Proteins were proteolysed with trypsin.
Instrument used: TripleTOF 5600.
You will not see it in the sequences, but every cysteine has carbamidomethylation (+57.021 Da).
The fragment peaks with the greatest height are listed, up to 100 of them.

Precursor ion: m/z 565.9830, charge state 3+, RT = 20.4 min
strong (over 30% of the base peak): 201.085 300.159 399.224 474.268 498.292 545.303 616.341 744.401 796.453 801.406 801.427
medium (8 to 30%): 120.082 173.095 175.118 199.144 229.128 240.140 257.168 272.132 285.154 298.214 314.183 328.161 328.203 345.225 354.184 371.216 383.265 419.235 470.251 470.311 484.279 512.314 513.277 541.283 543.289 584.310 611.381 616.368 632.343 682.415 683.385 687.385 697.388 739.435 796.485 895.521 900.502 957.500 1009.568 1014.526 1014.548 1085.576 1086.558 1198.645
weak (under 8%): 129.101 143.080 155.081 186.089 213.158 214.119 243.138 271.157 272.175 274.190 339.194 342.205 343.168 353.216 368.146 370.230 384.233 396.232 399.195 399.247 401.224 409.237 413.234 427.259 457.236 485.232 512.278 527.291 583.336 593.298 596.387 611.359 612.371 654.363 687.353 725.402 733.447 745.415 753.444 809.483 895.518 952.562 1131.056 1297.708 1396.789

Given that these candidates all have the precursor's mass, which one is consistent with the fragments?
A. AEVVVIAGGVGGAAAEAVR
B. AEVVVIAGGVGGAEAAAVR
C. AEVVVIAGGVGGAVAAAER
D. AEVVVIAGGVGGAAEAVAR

A
b and y ions matched in the spectrum: 28 for A, 26 for B, 24 for C and 26 for D.

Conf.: very high, 99%
Ion assignments: y_1+ (175.118) | y_2+ (274.190) | y_3+ (345.225) | y_4+ (474.268) | y_5+ (545.303) | y_6+ (616.341) | y_7+ (687.385) | y_8+ (744.401) | y_9+ (801.427) | y_10+ (900.502) | y_11+ (957.500) | y_12+ (1014.526) | y_13+ (1085.576) | y_13++ (543.289) | y_14+ (1198.645) | y_15+ (1297.708) | y_16+ (1396.789) | b_2+ (201.085) | b_3+ (300.159) | b_4+ (399.224) | b_5+ (498.292) | b_6+ (611.381) | b_7+ (682.415) | b_8+ (739.435) | b_9+ (796.453) | b_10+ (895.521) | b_11+ (952.562) | b_12+ (1009.568) | y_3-NH3+ (328.203) | y_4-NH3+ (457.236) | y_4-NH3++ (229.128) | y_5-H2O+ (527.291) | y_11-H2O++ (470.251) | a_2+ (173.095) | internal AA (143.080) | internal AGG (186.089) | internal VV (199.144) | internal VI (213.158) | internal GGV (214.119) | internal AGGV (285.154) | internal VVV (298.214) | internal VVIA (383.265)